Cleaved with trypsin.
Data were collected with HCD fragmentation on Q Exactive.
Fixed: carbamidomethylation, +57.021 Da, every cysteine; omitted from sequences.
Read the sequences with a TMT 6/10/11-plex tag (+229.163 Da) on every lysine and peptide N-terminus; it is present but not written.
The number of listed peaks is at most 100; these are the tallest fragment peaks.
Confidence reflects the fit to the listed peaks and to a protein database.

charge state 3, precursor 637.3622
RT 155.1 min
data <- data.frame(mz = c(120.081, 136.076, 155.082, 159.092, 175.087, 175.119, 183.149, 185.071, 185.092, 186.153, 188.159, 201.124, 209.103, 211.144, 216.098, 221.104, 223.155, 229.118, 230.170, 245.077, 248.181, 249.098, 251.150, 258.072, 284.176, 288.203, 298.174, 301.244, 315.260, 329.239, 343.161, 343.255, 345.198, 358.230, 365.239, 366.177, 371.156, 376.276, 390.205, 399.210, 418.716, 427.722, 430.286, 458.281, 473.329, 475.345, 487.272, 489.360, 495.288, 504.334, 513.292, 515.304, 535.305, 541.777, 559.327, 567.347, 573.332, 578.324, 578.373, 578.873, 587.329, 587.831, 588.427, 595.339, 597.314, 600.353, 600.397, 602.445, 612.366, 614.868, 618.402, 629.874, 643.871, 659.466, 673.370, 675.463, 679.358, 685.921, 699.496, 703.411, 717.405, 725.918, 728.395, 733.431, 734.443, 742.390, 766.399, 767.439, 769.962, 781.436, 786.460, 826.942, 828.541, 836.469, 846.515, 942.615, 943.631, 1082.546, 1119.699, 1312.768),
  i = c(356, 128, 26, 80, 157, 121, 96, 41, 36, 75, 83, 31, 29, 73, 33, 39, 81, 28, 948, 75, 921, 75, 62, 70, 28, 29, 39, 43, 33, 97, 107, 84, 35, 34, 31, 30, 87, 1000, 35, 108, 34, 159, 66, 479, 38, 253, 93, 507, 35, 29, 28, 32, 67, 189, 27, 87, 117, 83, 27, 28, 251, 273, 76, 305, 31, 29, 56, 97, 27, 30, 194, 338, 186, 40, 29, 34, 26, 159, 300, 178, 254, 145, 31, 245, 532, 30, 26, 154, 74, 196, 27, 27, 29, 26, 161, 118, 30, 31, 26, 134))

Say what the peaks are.
376.276 (y1) | 489.360 (y2) | 602.445 (y3) | 699.496 (y4) | 828.541 (y5) | 329.239 (b1) | 458.281 (b2) | 595.339 (b3) | 298.174 (b3²⁺) | 399.210 (b4²⁺) | 427.722 (b5²⁺) | 1082.546 (b7) | 541.777 (b7²⁺) | 390.205 (b4-H2O²⁺) | 418.716 (b5-H2O²⁺) | 301.244 (a1) | 430.286 (a2) | 567.347 (a3) | 159.092 (immonium W) | 230.170 (tag ion)

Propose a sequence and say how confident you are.
* VEHW(ox)GLDEPLLK: 0.90

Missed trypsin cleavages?
Missed sites: 0.